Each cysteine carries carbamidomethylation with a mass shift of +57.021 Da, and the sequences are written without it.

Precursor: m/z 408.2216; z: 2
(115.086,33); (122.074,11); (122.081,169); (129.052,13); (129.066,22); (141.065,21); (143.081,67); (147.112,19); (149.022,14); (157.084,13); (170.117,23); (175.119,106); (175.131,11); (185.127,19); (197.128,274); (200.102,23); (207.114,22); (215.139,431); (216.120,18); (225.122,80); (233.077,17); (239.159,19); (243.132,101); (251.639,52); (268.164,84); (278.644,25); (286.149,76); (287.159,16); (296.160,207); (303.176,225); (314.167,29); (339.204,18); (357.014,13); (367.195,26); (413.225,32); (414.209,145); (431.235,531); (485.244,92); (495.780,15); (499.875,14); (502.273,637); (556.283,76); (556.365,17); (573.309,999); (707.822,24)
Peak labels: 175.119 = y1 +R, 303.176 = y2 +Q, 431.235 = y3 +Q, 502.273 = y4 +A, 251.639 = y4(2+), 573.309 = y5 +A, 287.159 = y5(2+), 243.132 = b2 +EL, 314.167 = b3 +A, 286.149 = y2-NH3, 413.225 = y3-H2O, 414.209 = y3-NH3, 485.244 = y4-NH3, 556.283 = y5-NH3, 278.644 = y5-NH3(2+), 225.122 = b2-H2O, 296.160 = b3-H2O, 367.195 = b4-H2O, 215.139 = a2, 115.086 = int. AA-CO, 143.081 = int. AA, 185.127 = int. LA, 200.102 = int. AQ
Top hit: ELAAQQR 99%
Modifications: none | Monoisotopic mass: 814.4297 Da | Mass error: -1.3 ppm | Matched intensity: 83% | Cleavages seen: 5 of 6 | Species: Homo sapiens | Order taken from the database: E1-L2

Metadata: The sample was sourced from Homo sapiens. The protein sample was treated with trypsin for digestion. The spectra were recorded with HCD fragmentation.